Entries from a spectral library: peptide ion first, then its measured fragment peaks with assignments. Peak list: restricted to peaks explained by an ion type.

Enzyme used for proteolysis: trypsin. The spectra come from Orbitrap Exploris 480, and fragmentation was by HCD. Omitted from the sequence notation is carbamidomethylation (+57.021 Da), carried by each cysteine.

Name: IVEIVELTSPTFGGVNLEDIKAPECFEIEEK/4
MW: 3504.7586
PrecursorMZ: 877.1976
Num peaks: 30
120.081 89 imm(F)
129.102 64 y1-H2O
147.113 18 y1
171.113 21 internal PT-CO
185.165 100 a2
197.129 16 internal LT-H2O
199.108 18 internal PT
213.160 74 b2
215.139 27 internal LT
229.119 32 internal VE
243.135 33 internal EI
258.146 14 y2-H2O
276.156 18 y2
342.203 89 b3
405.198 14 y3
455.287 34 b4
471.246 20 internal EIVE
518.284 14 y4
554.355 18 b5
683.398 31 b6
868.904 15 y14^2
982.469 25 y16^2
1060.515 20 y18^2
1089.026 47 y19^2
1162.560 31 y20^2
1180.519 83 y9
1213.087 14 y21^2
1251.556 48 y10
1261.611 30 y22^2
1379.652 23 y11
Match confidence: confident

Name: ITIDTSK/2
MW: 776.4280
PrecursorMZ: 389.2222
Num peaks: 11
129.102 100 y1-H2O
130.086 50 y1-NH3
147.113 82 y1
187.144 32 a2
197.129 12 b2-H2O
215.139 30 b2
234.145 15 y2
335.193 19 y3
450.219 23 y4
563.302 34 y5
664.350 54 y6
Match confidence: confident

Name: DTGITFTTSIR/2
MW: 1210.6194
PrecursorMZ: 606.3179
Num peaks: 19
120.081 9 imm(F)
175.119 16 y1
189.087 15 a2
199.071 19 b2-H2O
215.139 6 internal IT
217.082 11 b2
221.129 4 internal TF-CO
249.124 4 internal TF
256.093 45 b3-H2O
272.161 5 internal TGI
274.104 17 b3
476.283 8 y4
577.330 26 y5
617.298 4 b6-H2O
724.398 35 y6
807.436 5 y7-H2O
825.446 100 y7
938.530 6 y8
995.551 24 y9
Match confidence: confident

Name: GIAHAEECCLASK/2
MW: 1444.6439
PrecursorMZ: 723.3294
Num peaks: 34
110.071 86 imm(H)
129.102 39 y1-H2O
130.086 15 y1-NH3
133.043 17 imm(C(cam))
143.118 39 a2
147.113 36 y1
171.113 32 b2
181.108 30 internal AH-CO
209.103 56 internal AH
216.134 15 y2-H2O
234.145 64 y2
280.140 10 internal AHA
305.182 36 y3
351.214 41 a4
379.209 34 b4
418.266 13 y4
422.251 18 a5
450.245 30 b5
578.297 13 y5
579.289 16 b6
602.757 91 y10^2
638.276 33 y11^2
708.331 17 b7
738.326 19 y6
867.370 25 y7
868.363 28 b8
996.411 54 y8
1028.393 31 b9
1067.449 100 y9
1113.484 9 a10
1141.474 19 b10
1204.507 22 y10
1212.513 21 b11
1275.541 11 y11
Match confidence: confident